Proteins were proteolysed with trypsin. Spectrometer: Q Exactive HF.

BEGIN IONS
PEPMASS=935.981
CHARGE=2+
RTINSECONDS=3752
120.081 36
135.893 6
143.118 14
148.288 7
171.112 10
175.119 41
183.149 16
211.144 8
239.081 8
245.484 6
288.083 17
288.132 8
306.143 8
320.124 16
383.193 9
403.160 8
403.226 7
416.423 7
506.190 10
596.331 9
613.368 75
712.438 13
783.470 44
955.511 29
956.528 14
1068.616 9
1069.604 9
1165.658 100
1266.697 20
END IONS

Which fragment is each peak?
{"imm F": 120.081, "a2": 143.118, "b2": 171.112, "y1": 175.119, "PL-28 internal": 183.149, "PL internal": 211.144, "DDG internal": 288.083, "GFT-18 internal": 288.132, "GFT internal": 306.143, "DGF internal": 320.124, "PLGD internal": 383.193, "y3": 403.226, "y5-17": 596.331, "y5": 613.368, "y6": 712.438, "y7": 783.470, "y9": 955.511, "y10": 1068.616, "y11": 1165.658, "y12": 1266.697}

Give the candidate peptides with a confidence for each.
VADDGFTPLGDAVPILDR
Confidence: firm
Close rivals: n/a